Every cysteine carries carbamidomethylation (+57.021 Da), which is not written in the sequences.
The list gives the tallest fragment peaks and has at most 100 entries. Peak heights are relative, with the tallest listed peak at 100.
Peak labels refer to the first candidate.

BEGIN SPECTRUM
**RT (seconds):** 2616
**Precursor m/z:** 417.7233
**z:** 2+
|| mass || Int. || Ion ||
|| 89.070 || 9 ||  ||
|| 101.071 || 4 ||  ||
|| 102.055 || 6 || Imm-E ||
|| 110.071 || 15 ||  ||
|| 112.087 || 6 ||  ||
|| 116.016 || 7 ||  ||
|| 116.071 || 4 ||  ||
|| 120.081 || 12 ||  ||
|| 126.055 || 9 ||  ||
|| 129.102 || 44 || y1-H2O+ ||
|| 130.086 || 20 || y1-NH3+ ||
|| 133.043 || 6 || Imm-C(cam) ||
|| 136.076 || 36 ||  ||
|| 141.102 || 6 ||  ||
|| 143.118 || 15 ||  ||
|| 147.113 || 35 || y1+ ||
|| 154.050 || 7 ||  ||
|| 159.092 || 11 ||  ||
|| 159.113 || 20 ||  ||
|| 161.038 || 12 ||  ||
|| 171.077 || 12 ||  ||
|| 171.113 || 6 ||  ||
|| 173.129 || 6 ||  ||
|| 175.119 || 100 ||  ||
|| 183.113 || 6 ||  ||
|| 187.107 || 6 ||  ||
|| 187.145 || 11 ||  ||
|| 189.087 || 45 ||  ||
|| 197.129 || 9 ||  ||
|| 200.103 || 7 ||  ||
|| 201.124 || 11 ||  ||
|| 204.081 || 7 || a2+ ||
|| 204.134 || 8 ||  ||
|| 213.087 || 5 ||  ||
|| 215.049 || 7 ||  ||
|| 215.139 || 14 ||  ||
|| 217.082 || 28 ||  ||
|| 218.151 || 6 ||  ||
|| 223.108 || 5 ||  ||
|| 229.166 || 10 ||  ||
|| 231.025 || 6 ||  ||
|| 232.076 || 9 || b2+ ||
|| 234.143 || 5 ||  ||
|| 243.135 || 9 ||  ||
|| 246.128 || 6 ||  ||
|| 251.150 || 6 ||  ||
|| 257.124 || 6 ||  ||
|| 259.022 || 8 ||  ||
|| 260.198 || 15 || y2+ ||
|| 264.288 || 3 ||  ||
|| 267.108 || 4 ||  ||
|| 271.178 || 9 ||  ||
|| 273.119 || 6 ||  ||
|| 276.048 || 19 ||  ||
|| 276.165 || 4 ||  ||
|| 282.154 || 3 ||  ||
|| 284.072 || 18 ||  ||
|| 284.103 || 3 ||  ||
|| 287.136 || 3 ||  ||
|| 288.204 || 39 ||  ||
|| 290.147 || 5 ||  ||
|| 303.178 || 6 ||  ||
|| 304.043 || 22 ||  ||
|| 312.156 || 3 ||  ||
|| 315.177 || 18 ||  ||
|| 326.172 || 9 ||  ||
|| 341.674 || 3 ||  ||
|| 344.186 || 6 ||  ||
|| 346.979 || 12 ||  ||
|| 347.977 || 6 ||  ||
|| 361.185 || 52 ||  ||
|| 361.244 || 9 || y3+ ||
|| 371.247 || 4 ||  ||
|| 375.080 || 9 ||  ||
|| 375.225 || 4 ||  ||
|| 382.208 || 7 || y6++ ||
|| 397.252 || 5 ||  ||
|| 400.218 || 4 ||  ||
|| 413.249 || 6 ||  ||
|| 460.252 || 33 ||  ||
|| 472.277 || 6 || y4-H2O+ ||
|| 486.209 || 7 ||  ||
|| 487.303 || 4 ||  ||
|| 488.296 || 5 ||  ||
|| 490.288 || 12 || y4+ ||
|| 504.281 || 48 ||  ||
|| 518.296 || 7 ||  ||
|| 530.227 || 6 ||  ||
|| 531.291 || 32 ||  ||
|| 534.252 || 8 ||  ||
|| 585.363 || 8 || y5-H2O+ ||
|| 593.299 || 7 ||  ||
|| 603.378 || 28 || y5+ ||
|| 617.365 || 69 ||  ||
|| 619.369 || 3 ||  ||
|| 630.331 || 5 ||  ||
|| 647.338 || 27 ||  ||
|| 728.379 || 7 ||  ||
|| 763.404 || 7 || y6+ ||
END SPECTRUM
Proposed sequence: ACLETIK (prob. 0.90)
Molecular formula: C35H63N9O12S
Theoretical neutral mass: 833.4317 Da
Explained intensity: 17%
Observed mass: 833.432 Da

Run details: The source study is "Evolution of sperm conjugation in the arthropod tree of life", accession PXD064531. Sample conditions: organism: Cuerna striata; material: spermatostyles (pooled from several males); extract: SDS-PAGE gel slice, in-gel tryptic digest; fraction: gel slice 3. The digesting enzyme was trypsin. The measurements were made on Orbitrap Fusion Lumos.